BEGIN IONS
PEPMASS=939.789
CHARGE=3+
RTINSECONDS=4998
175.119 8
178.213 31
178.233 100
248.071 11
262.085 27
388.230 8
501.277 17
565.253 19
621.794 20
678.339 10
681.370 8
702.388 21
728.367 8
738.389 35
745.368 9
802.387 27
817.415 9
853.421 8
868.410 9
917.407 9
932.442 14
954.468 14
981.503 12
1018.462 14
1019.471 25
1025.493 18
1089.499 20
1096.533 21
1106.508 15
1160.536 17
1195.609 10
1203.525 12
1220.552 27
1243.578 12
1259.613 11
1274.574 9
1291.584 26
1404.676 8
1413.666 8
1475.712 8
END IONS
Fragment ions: y1 (175.119), b2 (248.071), y4 (388.230), y7 (702.388), y8 (817.415), y9 (932.442), y10 (1019.471), y11 (1106.508), y12-NH3 (1203.525), y12 (1220.552), b11 (1243.578), y13-NH3 (1274.574), y13 (1291.584), y14 (1404.676), b13 (1413.666), y15 (1475.712)
Suggested sequence: C(cam)SSVDWKPSPVVALANSSDDSQVAAAR
How sure: 0.99
Modified residues: carbamidomethylation on C1
Intensity explained: 32%
Precursor neutral mass: 2816.345 Da

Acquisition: organism=Arabidopsis thaliana. Digestion enzyme: trypsin. Note that fragmentation was by HCD.